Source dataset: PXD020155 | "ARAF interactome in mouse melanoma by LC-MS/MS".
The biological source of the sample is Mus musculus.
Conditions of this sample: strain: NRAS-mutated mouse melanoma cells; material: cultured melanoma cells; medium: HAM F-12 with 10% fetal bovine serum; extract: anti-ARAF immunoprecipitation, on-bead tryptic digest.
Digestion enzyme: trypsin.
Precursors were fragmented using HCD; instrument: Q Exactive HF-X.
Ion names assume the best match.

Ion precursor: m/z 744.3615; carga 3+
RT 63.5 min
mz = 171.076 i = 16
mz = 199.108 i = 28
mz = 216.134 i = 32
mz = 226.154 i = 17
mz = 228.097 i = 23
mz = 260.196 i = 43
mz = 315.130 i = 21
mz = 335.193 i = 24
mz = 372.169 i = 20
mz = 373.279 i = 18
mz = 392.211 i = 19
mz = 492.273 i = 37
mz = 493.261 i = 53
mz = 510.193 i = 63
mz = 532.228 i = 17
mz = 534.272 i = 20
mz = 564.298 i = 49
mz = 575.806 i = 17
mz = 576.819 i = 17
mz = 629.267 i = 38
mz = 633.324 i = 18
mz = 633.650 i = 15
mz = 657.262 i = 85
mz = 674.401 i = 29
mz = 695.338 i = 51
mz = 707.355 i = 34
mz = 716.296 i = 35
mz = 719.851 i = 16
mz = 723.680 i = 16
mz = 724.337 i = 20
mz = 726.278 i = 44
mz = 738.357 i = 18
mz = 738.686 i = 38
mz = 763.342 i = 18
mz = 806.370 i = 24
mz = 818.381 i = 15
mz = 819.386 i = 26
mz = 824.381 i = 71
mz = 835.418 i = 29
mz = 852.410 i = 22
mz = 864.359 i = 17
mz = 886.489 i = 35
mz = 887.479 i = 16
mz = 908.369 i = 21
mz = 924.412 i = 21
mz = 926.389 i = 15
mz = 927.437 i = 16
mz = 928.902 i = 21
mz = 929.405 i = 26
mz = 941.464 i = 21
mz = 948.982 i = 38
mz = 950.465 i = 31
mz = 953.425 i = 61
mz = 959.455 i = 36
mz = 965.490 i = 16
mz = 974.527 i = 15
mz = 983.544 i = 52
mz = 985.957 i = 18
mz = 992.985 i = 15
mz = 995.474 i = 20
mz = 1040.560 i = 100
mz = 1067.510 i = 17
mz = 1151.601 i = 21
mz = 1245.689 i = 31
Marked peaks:
| m/z | ion |
|---|---|
| 260.196 | y2 +IK |
| 373.279 | y3 +I |
| 674.401 | y6 +TAE |
| 886.489 | y8 +PD |
| 983.544 | y9 +P |
| 492.273 | y9 2+ |
| 1040.560 | y10 +G |
| 926.389 | b9 |
| 532.228 | b10 2+ +H |
| 1151.601 | y11-NH3 |
| 575.806 | y11-H2O 2+ |
| 941.464 | y17-NH3 2+ |
| 228.097 | b3-H2O |
| 315.130 | b4-H2O |
| 908.369 | b9-H2O |
| 738.357 | p-H2O 3+ |
| 738.686 | p-NH3 3+ |
Peptide: GSTSPDLLMHQGPPDTAEIIK, carrying an aluminium ion in place of three protons (+23.958 Da) at an undetermined site - uncertain